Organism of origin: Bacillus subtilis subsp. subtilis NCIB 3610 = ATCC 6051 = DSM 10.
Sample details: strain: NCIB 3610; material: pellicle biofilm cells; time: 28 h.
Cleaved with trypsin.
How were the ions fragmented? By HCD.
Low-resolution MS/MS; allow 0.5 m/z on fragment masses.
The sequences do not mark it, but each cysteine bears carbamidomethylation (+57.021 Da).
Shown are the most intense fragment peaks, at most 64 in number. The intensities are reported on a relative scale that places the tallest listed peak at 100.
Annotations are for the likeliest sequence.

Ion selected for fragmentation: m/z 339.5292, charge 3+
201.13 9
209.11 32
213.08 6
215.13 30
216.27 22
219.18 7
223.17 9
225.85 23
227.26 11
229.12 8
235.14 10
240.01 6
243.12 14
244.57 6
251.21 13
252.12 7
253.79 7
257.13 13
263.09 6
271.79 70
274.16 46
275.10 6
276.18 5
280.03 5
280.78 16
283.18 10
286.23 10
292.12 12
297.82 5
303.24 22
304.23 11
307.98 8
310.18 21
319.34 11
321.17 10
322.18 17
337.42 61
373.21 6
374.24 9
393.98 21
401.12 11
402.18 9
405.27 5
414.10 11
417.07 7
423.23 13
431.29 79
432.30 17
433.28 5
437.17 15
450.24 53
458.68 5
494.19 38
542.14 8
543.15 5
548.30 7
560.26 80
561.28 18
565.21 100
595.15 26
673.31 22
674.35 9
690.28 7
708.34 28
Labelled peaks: y2 (303.24); y3 (374.24); y4 (431.29); y5 (560.26); y5^2+ (280.78); y6 (673.31); y6^2+ (337.42); y7^2+ (393.98); b4^2+ (229.12); b6^2+ (322.18); b2-18 (213.08); y4 M+1 (432.30); y5 M+1 (561.28); y6 M+1 (674.35)
Ranking:
#1 ETLLEGAKR | 0.99
Mass error: -0.4 ppm
Explained intensity: 32%
Backbone bonds with an ion: 6 of 8
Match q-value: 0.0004
Measured neutral mass: 1015.566 Da